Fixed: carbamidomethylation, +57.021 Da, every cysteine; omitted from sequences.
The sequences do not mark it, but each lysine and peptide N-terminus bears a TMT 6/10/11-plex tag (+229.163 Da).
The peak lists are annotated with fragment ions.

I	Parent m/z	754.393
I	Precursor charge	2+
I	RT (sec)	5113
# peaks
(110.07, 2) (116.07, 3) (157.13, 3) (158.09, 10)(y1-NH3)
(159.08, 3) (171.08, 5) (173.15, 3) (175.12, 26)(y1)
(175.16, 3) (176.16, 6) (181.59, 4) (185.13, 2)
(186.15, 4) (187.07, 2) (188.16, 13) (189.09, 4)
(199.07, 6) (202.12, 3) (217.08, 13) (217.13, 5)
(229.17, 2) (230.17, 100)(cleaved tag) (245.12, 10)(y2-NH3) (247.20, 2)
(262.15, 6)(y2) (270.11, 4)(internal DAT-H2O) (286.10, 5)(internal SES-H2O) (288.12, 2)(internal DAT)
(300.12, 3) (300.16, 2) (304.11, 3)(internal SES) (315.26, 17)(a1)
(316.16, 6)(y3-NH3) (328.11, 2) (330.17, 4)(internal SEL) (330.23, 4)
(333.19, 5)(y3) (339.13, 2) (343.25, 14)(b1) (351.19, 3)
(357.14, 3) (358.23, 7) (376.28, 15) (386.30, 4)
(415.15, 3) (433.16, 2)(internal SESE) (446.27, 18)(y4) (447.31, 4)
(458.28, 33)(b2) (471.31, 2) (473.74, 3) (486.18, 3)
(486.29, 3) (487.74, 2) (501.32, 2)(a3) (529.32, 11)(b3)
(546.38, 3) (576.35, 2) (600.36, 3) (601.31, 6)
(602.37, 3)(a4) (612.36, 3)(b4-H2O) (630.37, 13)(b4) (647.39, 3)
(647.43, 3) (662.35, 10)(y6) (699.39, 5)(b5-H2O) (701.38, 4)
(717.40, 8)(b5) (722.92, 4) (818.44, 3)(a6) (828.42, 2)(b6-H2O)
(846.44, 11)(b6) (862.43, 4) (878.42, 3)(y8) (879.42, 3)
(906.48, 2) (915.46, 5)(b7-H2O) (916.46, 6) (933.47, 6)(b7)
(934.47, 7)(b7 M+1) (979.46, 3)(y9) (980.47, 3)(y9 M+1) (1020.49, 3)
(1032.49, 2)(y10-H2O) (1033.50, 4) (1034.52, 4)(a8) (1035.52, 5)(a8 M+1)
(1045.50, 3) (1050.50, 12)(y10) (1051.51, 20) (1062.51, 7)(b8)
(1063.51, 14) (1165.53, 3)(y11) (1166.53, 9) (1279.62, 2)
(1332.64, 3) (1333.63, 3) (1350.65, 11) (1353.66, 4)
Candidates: {"IDATSESELASR": 0.99}
Molecular formula: C59[13C]4H107N16[15N]O25; Theoretical neutral mass: 1506.7729 Da; Explained intensity: 59%; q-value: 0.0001; Neutral mass: 1506.771 Da; Stretches of unproven order: none

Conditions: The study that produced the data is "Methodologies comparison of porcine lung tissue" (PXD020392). The sample was obtained from Sus scrofa domesticus. The proteins had been digested by trypsin. Instrument: Orbitrap Fusion Lumos; fragmentation: HCD.